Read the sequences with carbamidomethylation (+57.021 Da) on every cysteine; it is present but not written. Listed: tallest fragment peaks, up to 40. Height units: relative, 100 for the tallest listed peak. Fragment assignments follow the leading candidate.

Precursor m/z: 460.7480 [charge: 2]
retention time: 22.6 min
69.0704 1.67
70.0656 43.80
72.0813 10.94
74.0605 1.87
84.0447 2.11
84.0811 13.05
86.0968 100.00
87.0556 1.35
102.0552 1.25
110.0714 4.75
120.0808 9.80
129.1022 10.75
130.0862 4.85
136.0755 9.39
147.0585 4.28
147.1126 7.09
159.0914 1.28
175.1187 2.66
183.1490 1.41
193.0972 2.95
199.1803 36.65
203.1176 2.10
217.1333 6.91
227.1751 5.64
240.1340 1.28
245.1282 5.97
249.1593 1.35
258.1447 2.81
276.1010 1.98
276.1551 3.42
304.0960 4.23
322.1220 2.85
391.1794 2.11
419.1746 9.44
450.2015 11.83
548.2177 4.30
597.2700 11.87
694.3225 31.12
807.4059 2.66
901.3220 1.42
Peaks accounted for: nothing assigned
Ranking: no reliable match

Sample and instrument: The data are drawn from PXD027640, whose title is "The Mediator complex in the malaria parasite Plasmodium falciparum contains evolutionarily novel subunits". The sample is from Plasmodium falciparum 3D7. Recorded for this sample: strain: 3D7; genotype: PfMed31 HA-tagged; treatment: bait: PfMed31-HA. Digestion: trypsin. Acquired on Q Exactive.